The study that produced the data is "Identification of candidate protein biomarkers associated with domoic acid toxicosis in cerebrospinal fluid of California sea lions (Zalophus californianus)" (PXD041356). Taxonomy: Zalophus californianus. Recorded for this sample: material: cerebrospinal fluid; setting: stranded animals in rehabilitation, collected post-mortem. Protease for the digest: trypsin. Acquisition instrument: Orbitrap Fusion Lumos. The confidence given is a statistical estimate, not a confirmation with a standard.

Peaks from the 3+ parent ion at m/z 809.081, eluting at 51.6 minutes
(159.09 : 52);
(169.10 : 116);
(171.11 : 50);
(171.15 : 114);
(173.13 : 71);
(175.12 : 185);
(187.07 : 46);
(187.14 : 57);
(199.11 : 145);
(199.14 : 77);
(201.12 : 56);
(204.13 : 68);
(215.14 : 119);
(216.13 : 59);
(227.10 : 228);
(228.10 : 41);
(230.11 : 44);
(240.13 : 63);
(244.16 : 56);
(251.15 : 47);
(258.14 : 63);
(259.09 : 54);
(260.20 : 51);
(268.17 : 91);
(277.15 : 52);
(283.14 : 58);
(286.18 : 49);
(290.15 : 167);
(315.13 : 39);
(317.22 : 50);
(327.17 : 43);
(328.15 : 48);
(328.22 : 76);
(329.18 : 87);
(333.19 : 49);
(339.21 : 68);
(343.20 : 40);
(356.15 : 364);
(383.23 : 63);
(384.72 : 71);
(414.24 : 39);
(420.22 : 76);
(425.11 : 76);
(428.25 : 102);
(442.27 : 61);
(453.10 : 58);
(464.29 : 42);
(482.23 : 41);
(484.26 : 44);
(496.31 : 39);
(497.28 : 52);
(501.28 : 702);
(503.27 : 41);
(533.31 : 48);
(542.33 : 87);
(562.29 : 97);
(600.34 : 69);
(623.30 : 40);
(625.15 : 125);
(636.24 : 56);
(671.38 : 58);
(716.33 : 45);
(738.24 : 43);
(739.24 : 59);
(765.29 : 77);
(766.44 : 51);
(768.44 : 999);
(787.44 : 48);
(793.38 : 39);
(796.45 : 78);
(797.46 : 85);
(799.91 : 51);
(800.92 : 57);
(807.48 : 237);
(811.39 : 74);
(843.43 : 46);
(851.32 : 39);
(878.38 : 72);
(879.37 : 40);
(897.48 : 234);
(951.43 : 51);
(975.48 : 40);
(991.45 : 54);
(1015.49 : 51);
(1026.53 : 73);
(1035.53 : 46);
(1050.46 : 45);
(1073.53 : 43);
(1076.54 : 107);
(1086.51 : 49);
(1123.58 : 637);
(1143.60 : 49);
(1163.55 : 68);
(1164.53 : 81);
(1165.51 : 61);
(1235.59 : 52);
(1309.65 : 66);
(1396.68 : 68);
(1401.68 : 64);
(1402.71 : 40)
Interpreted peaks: y1 +R (175.12), y5 (501.28), y5++ (251.15), y6 +V (600.34), y7 +A (671.38), y8 +P (768.44), y8++ (384.72), y9 +E (897.48), y10 +E (1026.53), y11 +P (1123.58), y11++ (562.29), y13 +GE (1309.65), y14 +S (1396.68), b2 +VV (199.14), b3 +S (286.18), b5 +AA (428.25), y5-NH3 (484.26), y12-NH3 (1235.59), b3-H2O (268.17), b4-H2O (339.21), b9-H2O (766.44), a2 (171.15), int. PA (169.10), int. AV (171.11), int. GE (187.07), int. EP-CO (199.11), int. EP (227.10), int. SAA (230.11), int. VSA-H2O (240.13), int. VSA (258.14), int. EE (259.09), int. PSAA (327.17), int. VSAA (329.18), int. SAAI (343.20), int. EPE (356.15)
Hits:
1) VVSAAIATASSASGEPEEPAVPSAAR (near certain)
PTMs: none | Elemental formula: C102H169N29O39 | Calculated mass: 2424.2132 Da | Bond coverage: 13 of 25 | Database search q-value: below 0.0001 | Source protein: Spectrin beta chain (SPTBN2, A0A6P9EVW2) | Organism: Zalophus californianus | Observed mass: 2424.221 Da